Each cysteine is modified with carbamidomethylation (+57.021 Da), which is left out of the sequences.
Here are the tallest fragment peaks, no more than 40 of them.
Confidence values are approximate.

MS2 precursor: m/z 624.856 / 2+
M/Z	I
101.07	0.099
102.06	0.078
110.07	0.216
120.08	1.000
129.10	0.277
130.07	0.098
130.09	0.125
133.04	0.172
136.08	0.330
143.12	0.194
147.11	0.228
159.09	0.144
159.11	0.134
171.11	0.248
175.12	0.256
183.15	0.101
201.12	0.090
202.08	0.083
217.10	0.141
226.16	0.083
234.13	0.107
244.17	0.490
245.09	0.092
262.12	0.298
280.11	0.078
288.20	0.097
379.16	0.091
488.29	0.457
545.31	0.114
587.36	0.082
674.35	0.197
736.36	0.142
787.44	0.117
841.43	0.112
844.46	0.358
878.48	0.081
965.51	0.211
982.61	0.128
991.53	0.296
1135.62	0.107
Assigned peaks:
| m/z | ion |
|---|---|
| 147.11 | y1+ |
| 244.17 | y2+ |
| 488.29 | y4+ |
| 587.36 | y5+ |
| 878.48 | y7+ |
| 965.51 | y8+ |
| 1135.62 | y10+ |
| 171.11 | b2+ |
| 129.10 | y1-H2O+ |
| 130.09 | y1-NH3+ |
| 226.16 | y2-H2O+ |
| 143.12 | a2+ |
| 201.12 | int(IS) |
| 379.16 | int(SYQ) |
| 101.07 | Q immonium |
| 120.08 | F immonium |
| 136.08 | Y immonium |
Shortlist:
- IGISYQVPFPK: 0.99
Modified residues: none
Chemical formula: C61H93N13O15
Calculated monoisotopic mass: 1247.6914 Da
Intensity explained: 54%
Bond coverage: 8 of 10
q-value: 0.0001
Organism: Candida albicans
Order taken from the database: Y5-Q6, P8-F9

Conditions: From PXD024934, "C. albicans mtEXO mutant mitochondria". The sample analysed here came from Candida albicans. Proteins were digested with trypsin. Setup: LTQ Orbitrap Elite, HCD.